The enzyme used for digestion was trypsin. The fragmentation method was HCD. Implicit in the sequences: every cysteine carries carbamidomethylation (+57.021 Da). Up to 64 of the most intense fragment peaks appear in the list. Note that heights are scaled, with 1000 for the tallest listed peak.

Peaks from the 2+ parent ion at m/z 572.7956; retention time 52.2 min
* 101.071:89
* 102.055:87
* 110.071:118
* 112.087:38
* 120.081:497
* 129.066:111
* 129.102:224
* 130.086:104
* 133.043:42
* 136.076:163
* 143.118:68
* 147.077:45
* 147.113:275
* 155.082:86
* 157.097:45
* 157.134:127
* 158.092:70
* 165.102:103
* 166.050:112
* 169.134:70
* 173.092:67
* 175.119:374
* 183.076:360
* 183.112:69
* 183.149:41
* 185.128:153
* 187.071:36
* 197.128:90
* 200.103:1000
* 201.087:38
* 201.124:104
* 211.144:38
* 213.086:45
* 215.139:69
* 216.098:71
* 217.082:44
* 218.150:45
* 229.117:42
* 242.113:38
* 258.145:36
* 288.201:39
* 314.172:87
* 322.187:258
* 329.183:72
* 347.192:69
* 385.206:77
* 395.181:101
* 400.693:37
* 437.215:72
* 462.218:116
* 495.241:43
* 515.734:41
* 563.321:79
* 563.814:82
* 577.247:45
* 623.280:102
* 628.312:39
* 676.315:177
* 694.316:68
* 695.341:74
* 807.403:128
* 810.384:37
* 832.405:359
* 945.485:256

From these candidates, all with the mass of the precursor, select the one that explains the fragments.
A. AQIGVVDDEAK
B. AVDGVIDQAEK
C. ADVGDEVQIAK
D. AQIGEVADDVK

Final answer: A, AQIGVVDDEAK. Ion matches (b and y): 9 for A, 2 for B, 3 for C and 4 for D.

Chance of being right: 99%
Marked peaks: [(101.071, "imm Q"), (102.055, "imm E"), (129.102, "y1-H2O"), (130.086, "y1-NH3"), (147.113, "y1"), (183.076, "b2-NH3"), (200.103, "b2"), (201.124, "y2-NH3"), (218.150, "y2"), (314.172, "internal-VVD"), (329.183, "y3-H2O"), (347.192, "y3"), (462.218, "y4"), (577.247, "y5"), (676.315, "y6"), (832.405, "y8"), (945.485, "y9")]